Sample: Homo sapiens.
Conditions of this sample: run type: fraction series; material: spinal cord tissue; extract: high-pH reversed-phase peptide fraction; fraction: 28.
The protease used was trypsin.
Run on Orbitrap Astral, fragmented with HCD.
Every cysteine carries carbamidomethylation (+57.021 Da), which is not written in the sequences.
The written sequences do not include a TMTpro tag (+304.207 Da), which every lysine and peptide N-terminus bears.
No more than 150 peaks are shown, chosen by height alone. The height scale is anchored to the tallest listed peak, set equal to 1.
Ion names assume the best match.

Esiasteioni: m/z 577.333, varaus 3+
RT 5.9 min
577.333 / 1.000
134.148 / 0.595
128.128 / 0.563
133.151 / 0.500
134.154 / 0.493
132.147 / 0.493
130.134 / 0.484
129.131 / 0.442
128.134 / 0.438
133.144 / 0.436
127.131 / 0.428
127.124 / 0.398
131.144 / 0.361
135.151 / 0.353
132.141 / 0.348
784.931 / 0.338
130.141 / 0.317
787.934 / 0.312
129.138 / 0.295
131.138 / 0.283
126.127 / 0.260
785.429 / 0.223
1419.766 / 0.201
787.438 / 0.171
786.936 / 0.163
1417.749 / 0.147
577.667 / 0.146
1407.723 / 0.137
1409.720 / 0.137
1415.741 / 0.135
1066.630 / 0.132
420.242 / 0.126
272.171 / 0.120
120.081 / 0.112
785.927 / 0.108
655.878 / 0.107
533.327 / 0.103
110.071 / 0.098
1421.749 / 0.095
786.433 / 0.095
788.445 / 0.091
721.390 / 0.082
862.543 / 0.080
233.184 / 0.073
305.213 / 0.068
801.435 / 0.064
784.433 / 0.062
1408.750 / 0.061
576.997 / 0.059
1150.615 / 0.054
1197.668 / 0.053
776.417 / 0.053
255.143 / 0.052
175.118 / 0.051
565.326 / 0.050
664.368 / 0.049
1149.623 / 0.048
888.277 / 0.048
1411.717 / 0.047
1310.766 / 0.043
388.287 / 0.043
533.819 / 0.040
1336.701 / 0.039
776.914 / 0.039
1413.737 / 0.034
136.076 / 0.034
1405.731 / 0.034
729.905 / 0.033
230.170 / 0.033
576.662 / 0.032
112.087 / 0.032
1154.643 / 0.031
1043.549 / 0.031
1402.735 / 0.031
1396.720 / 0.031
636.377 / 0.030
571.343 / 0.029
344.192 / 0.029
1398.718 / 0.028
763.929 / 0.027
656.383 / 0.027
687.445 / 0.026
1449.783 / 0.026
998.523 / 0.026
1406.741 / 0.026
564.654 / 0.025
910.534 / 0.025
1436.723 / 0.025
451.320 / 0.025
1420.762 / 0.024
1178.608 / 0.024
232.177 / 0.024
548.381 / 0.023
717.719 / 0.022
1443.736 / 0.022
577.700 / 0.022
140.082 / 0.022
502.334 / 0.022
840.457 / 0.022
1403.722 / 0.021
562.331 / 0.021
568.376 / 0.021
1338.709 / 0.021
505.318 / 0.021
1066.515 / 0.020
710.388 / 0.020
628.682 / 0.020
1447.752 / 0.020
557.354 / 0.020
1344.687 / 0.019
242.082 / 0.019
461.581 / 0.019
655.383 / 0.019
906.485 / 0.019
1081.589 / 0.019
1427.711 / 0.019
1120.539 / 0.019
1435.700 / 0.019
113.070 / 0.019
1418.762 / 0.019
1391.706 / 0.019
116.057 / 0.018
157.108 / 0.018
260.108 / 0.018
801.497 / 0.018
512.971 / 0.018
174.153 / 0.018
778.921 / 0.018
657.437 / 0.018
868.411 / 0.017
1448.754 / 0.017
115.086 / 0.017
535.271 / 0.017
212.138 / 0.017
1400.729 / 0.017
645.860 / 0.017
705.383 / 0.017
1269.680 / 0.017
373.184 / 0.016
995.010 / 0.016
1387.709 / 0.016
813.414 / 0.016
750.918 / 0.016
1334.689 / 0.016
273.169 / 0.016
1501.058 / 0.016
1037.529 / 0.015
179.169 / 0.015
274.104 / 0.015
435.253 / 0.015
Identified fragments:
175.118 y1 +R
272.171 y2 +P
862.543 y5 +GTK
505.318 y6^2 +F
1066.630 y7 +G
533.819 y7^2
1197.668 y8 +M
1310.766 y9 +L
655.878 y9^2
420.242 b1 +D
533.327 b2 +L
664.368 b3 +M
721.390 b4 +G
729.905 b8^2
157.108 y1-18
255.143 y2-17
687.445 y3-17
636.377 a3
577.333 parent^3
112.087 immonium R-17
120.081 immonium F
305.213 tag ion
126.127 tag reporter
127.124 tag reporter
127.131 tag reporter
128.128 tag reporter
128.134 tag reporter
129.131 tag reporter
129.138 tag reporter
130.134 tag reporter
130.141 tag reporter
131.138 tag reporter
131.144 tag reporter
132.141 tag reporter
132.147 tag reporter
133.144 tag reporter
133.151 tag reporter
134.148 tag reporter
134.154 tag reporter
135.151 tag reporter
577.667 parent^3 iso1
656.383 y9^2 iso1
Peptide: DLMGFGTKPR
Confidence in the match: 99%
Competing matches: none close
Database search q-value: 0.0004
Organism: Homo sapiens
Observed mass: 1728.977 Da
Order not shown by the fragments: G6-K8